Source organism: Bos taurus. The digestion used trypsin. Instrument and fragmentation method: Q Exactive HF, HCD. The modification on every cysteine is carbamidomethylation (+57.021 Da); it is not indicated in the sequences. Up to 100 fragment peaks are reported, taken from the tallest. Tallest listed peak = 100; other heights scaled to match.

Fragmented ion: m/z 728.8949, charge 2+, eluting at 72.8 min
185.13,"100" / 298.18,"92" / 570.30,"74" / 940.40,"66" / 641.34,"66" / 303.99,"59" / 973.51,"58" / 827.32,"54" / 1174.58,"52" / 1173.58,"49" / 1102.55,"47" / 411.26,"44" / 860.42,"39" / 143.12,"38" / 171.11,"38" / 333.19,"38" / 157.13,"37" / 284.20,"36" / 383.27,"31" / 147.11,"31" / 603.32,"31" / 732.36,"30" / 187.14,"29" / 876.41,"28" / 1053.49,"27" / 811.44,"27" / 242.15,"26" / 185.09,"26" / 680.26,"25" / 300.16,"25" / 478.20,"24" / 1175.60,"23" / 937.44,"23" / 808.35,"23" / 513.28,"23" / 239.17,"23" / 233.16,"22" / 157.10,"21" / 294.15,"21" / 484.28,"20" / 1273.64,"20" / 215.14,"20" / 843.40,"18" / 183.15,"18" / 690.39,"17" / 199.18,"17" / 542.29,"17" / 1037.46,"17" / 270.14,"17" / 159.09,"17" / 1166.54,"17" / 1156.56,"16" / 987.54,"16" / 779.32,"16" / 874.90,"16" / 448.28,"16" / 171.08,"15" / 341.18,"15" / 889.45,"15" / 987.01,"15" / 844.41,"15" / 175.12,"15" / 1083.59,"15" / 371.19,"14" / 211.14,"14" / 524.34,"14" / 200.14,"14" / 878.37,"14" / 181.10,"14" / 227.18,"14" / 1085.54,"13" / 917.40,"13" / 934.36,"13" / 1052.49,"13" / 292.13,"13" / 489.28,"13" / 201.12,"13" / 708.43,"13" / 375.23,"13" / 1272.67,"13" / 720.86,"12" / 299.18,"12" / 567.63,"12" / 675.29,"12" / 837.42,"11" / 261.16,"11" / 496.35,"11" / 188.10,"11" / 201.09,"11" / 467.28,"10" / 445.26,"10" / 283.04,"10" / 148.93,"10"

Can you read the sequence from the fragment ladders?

In neutral form, the 2+ precursor at m/z 728.8949 has a mass of 1455.775 Da.

y ions read from the C-terminal end; the starting point is water plus a proton (19.018):
y1 147.11: +128.09 = K
y2 333.19: +186.08 = W
y ion 489.28: +156.09 = a gap that fits R, or G + V (order open)
y ion 603.32: +114.04 = N
y ion 732.36: +129.04 = E
y ion 860.42: +128.06 = Q
y ion 973.51: +113.09 = L/I
y ion 1102.55: +129.04 = E
y ion 1173.58: +71.03 = A
y ion 1272.67: +99.09 = V
Subtracting the last y ion from MH+: 184.11 = a gap that fits A + L/I (order open)

Stepping through the b ions from the N-terminus, beginning from a proton (1.007):
b2 185.13: +184.12 = a gap that fits A + L/I (order open)
b3 284.20: +99.07 = V
b5 484.28: +200.08 = a gap that fits A + E (order open)

Partial sequence: [184.12 Da]VAELQEN[156.09 Da]WK. Leu and Ile weigh the same, so both are written L.

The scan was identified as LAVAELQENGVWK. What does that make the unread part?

The gap of 184.12 is LA, calculated 184.121.
The gap of 156.09 is GV, calculated 156.090.
Calculated mass 1455.772 Da; observed 1455.775 Da.

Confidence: 99%
Explained peaks: 147.11 [y1] | 157.13 [a2] | 159.09 [Imm-W] | 185.13 [b2] | 242.15 [internal AVA] | 284.20 [b3] | 300.16 [internal VAE] | 333.19 [y2] | 371.19 [internal ELQ] | 484.28 [b5] | 489.28 [y4] | 603.32 [y5] | 732.36 [y6] | 837.42 [b8-NH3] | 843.40 [y7-NH3] | 860.42 [y7] | 973.51 [y8] | 1085.54 [y9-NH3] | 1102.55 [y9] | 1156.56 [y10-NH3] | 1173.58 [y10] | 1174.58 [y10 13C] | 1272.67 [y11]